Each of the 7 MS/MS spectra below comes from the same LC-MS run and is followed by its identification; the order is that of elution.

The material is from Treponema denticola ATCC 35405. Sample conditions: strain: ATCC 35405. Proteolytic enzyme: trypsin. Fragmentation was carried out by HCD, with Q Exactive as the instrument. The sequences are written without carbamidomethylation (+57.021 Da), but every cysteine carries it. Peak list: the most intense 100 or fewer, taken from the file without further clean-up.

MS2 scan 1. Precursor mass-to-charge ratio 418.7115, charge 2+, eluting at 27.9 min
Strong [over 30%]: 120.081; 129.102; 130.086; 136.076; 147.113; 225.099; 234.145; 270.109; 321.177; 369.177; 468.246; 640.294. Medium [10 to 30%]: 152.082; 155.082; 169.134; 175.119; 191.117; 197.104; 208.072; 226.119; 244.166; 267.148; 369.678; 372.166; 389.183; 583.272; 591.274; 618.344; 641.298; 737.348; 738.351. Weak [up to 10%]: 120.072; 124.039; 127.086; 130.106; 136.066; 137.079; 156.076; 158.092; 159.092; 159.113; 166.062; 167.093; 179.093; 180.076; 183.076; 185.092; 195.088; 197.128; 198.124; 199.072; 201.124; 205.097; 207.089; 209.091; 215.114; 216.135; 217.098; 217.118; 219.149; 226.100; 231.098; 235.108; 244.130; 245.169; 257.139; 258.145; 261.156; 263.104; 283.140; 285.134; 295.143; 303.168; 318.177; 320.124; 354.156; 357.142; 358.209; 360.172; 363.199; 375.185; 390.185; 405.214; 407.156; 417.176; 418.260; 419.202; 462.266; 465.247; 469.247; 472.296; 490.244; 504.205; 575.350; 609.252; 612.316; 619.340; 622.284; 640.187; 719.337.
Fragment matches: 147.113: y1+ | 234.145: y2+ | 321.177: y3+ | 468.246: y4+ | 583.272: y5+ | 640.294: y6+ | 737.348: y7+ | 197.128: b2+ | 369.177: b4+ | 129.102: y1-H2O+ | 130.086: y1-NH3+ | 216.135: y2-H2O+ | 217.118: y2-NH3+ | 303.168: y3-H2O+ | 622.284: y6-H2O+ | 719.337: y7-H2O+ | 360.172: y7-H2O++ | 169.134: a2+ | 127.086: int. PG-CO | 155.082: int. PG | 217.098: int. FS-H2O | 235.108: int. FS | 263.104: int. DF | 270.109: int. PGD | 320.124: int. GDF | 407.156: int. GDFS | 417.176: int. PGDF | 120.081: F immonium | 130.106: y1-H2O+ 13C | 469.247: y4+ 13C | 641.298: y6+ 13C | 738.351: y7+ 13C
Proposed peptides:
  VPGDFSSK: confident
Matched intensity: 61%

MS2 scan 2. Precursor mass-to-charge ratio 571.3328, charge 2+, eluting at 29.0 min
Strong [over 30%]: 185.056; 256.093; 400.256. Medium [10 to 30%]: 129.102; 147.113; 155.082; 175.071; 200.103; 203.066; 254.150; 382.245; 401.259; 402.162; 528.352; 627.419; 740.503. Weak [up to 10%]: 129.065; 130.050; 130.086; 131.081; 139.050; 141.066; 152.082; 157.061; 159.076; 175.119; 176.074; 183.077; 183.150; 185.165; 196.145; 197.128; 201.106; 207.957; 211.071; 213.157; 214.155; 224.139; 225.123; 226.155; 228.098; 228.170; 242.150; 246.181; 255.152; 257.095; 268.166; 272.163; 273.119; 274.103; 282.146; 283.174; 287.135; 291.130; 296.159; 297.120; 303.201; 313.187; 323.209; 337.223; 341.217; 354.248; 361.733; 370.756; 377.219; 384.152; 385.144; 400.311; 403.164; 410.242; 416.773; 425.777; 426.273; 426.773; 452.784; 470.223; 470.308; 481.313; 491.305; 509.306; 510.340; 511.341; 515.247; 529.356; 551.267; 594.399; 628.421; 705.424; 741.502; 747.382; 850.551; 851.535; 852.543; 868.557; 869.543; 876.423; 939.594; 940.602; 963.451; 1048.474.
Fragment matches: 147.113: y1+ | 246.181: y2+ | 303.201: y3+ | 400.256: y4+ | 528.352: y5+ | 627.419: y6+ | 740.503: y7+ | 370.756: y7++ | 868.557: y8+ | 939.594: y9+ | 470.308: y9++ | 203.066: b2+ | 274.103: b3+ | 402.162: b4+ | 515.247: b5+ | 129.102: y1-H2O+ | 130.086: y1-NH3+ | 228.170: y2-H2O+ | 382.245: y4-H2O+ | 851.535: y8-NH3+ | 426.273: y8-NH3++ | 185.056: b2-H2O+ | 256.093: b3-H2O+ | 384.152: b4-H2O+ | 175.071: a2+ | 131.081: int. SA-CO | 141.066: int. SA-H2O | 155.082: int. PG | 159.076: int. SA | 200.103: int. AQ | 214.155: int. QI-CO | 226.155: int. KP | 242.150: int. QI | 254.150: int. PGV | 283.174: int. KPG | 287.135: int. SAQ | 313.187: int. AQI | 341.217: int. QIV | 176.074: a2+ 13C | 201.106: int. AQ 13C | 255.152: int. PGV 13C | 257.095: b3-H2O+ 13C | 401.259: y4+ 13C | 403.164: b4+ 13C | 426.773: y8-NH3++ 13C | 529.356: y5+ 13C | 628.421: y6+ 13C | 741.502: y7+ 13C | 852.543: y8-NH3+ 13C | 940.602: y9+ 13C
Proposed peptides:
  DSAQIVKPGVK: confident
Matched intensity: 83%

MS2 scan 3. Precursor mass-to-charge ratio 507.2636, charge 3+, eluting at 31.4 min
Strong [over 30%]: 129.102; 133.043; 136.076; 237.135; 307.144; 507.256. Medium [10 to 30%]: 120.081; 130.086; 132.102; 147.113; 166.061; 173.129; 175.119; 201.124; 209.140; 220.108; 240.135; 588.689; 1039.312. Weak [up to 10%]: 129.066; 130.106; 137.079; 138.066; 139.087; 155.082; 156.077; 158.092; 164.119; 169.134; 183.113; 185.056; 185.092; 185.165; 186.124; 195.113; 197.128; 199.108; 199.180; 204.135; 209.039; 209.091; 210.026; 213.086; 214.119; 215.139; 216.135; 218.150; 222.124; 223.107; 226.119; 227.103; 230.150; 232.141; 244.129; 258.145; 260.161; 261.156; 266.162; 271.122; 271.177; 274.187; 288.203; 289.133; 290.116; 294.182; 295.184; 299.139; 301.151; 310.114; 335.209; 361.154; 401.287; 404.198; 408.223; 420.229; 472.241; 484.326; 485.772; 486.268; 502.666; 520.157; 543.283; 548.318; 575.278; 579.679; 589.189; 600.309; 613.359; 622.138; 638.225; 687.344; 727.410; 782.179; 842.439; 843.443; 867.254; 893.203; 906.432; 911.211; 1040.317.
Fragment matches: 175.119: y1+ | 288.203: y2+ | 401.287: y3+ | 548.318: y4+ | 906.432: y7+ | 575.278: y9++ | 258.145: b2+ | 158.092: y1-NH3+ | 271.177: y2-NH3+ | 484.326: y4-CH4SO+ | 727.410: y6-CH4SO+ | 842.439: y7-CH4SO+ | 543.283: y9-CH4SO++ | 687.344: y11-NH3++ | 240.135: b2-H2O+ | 230.150: a2+ | 843.443: y7-CH4SO+ 13C
Proposed peptides:
  EKLDKDNEM[+15.9949]ILR: fairly confident
Matched intensity: 13%

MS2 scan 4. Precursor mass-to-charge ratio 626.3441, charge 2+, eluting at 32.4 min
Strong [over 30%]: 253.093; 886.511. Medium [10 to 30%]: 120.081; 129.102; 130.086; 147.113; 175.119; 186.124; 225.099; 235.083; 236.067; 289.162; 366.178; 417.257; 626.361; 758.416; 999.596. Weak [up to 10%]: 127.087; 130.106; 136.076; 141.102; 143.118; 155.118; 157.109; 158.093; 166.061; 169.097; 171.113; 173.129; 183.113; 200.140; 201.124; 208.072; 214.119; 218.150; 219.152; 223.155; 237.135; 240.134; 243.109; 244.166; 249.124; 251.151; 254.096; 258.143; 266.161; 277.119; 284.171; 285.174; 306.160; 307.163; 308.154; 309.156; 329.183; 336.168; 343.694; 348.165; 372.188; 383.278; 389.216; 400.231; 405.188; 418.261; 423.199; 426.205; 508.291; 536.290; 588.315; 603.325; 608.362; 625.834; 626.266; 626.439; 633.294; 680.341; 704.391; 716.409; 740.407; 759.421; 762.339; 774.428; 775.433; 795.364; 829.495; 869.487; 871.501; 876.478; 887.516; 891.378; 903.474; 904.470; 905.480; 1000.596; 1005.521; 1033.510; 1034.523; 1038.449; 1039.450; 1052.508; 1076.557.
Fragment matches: 147.113: y1+ | 417.257: y3+ | 603.325: y5+ | 716.409: y6+ | 829.495: y7+ | 886.511: y8+ | 999.596: y9+ | 253.093: b2+ | 366.178: b3+ | 423.199: b4+ | 129.102: y1-H2O+ | 130.086: y1-NH3+ | 400.231: y3-NH3+ | 869.487: y8-NH3+ | 235.083: b2-H2O+ | 348.165: b3-H2O+ | 405.188: b4-H2O+ | 225.099: a2+ | 143.118: int. IG-CO | 171.113: int. IG | 223.155: int. HI-CO | 251.151: int. HI | 130.106: y1-H2O+ 13C | 254.096: b2+ 13C | 418.261: y3+ 13C | 887.516: y8+ 13C | 1000.596: y9+ 13C
Proposed peptides:
  DHIGLIADNRK: confident
Matched intensity: 49%
Looks chimeric with: NVFEESQNER, 2+, precursor 626.29. Ions: 175.119: y1+ | 214.119: b2+ | 633.294: y5+ | 762.339: y6+ | 891.378: y7+ | 1038.449: y8+

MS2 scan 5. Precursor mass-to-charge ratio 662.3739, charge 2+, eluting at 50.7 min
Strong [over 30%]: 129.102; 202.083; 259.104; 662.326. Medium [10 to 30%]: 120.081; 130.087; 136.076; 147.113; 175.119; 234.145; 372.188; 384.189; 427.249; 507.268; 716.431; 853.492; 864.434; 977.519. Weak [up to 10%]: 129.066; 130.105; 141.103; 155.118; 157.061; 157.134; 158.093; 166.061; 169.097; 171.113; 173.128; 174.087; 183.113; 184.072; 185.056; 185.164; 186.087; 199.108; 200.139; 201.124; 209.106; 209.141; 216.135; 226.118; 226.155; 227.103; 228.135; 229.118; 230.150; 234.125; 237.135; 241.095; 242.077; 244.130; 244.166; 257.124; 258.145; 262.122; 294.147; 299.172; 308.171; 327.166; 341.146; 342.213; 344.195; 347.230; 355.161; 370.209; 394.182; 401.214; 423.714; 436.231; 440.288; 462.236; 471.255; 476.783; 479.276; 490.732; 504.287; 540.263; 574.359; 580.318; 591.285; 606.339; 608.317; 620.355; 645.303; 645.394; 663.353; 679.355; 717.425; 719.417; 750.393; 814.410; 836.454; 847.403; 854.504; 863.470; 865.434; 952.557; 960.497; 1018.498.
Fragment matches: 147.113: y1+ | 234.145: y2+ | 347.230: y3+ | 574.359: y5+ | 645.394: y6+ | 716.431: y7+ | 853.492: y8+ | 427.249: y8++ | 952.557: y9+ | 476.783: y9++ | 202.083: b2+ | 259.104: b3+ | 372.188: b4+ | 471.255: b5+ | 608.317: b6+ | 679.355: b7+ | 750.393: b8+ | 864.434: b9+ | 977.519: b10+ | 129.102: y1-H2O+ | 130.087: y1-NH3+ | 216.135: y2-H2O+ | 184.072: b2-H2O+ | 185.056: b2-NH3+ | 241.095: b3-H2O+ | 242.077: b3-NH3+ | 355.161: b4-NH3+ | 591.285: b6-NH3+ | 847.403: b9-NH3+ | 423.714: b9-H2O++ | 960.497: b10-NH3+ | 580.318: b12-H2O++ | 174.087: a2+ | 344.195: a4+ | 158.093: int. AN-CO | 171.113: int. GL | 173.128: int. LS-CO | 183.113: int. LS-H2O | 186.087: int. AN | 200.139: int. NL-CO | 201.124: int. LS | 209.106: int. HA | 209.141: int. VH-CO | 228.135: int. NL | 237.135: int. VH | 257.124: int. AAN | 258.145: int. SGL | 299.172: int. ANL | 308.171: int. VHA | 370.209: int. AANL | 394.182: int. HAAN | 130.105: y1-H2O+ 13C | 865.434: b9+ 13C
Proposed peptides:
  NSGLVHAANLLSK: confident
Matched intensity: 58%

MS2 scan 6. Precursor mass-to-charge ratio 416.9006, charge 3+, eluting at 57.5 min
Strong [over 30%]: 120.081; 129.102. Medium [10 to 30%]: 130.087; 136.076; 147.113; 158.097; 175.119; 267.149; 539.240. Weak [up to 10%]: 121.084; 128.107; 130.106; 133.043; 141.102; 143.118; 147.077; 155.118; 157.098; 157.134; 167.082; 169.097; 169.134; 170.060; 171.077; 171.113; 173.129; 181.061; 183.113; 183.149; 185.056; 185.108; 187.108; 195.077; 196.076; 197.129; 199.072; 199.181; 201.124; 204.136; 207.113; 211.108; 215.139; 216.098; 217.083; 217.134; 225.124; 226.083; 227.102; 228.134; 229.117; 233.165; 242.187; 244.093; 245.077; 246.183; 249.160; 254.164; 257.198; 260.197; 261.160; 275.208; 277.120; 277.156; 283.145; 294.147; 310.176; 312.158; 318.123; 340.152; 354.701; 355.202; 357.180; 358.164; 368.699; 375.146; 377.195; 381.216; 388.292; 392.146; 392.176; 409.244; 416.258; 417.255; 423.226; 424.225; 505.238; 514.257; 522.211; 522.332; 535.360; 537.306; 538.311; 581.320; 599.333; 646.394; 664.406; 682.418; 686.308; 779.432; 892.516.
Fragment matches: 147.113: y1+ | 275.208: y2+ | 388.292: y3+ | 535.360: y4+ | 664.406: y5+ | 779.432: y6+ | 892.516: y7+ | 228.134: b2+ | 357.180: b3+ | 129.102: y1-H2O+ | 130.087: y1-NH3+ | 257.198: y2-H2O+ | 646.394: y5-H2O+ | 381.216: y6-H2O++ | 211.108: b2-NH3+ | 340.152: b3-NH3+ | 358.164: int. ELD | 392.146: int. DEF | 120.081: F immonium | 121.084: F immonium 13C | 130.106: y1-H2O+ 13C
Proposed peptides:
  LNELDEFIKK: confident
Matched intensity: 42%

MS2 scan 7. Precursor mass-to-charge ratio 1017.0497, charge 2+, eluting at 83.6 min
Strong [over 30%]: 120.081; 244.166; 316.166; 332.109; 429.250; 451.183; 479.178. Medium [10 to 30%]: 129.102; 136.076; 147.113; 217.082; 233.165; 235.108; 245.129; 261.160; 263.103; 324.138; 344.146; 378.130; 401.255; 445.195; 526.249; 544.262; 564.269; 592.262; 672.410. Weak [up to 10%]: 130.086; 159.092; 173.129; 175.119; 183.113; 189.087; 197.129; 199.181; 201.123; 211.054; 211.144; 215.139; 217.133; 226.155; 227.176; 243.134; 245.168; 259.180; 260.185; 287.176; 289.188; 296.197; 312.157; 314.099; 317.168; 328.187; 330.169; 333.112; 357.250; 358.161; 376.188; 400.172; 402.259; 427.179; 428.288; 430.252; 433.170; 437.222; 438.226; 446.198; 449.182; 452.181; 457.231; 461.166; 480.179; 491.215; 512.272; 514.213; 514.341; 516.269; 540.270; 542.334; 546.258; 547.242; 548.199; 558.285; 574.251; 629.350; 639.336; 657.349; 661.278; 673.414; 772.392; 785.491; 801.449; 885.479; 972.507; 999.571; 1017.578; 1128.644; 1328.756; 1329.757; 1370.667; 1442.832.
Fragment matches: 147.113: y1+ | 244.166: y2+ | 357.250: y3+ | 428.288: y4+ | 672.410: y6+ | 785.491: y7+ | 1328.756: y12+ | 217.082: b2+ | 332.109: b3+ | 479.178: b4+ | 592.262: b5+ | 129.102: y1-H2O+ | 130.086: y1-NH3+ | 226.155: y2-H2O+ | 314.099: b3-H2O+ | 461.166: b4-H2O+ | 574.251: b5-H2O+ | 189.087: a2+ | 451.183: a4+ | 564.269: a5+ | 312.157: int. SIE-H2O | 316.166: int. PFA | 328.187: int. DVL | 330.169: int. SIE | 344.146: int. EDV | 358.161: int. IED | 376.188: int. DFI | 378.130: int. DDF | 429.250: int. LPFA | 445.195: int. SIED | 457.231: int. IEDV | 491.215: int. DDFI | 120.081: F immonium | 245.168: y2+ 13C | 317.168: int. PFA 13C | 333.112: b3+ 13C | 430.252: int. LPFA 13C | 446.198: int. SIED 13C | 480.179: b4+ 13C | 673.414: y6+ 13C | 1329.757: y12+ 13C
Proposed peptides:
  TDDFILSIEDVLPFAIPK: confident
Matched intensity: 60%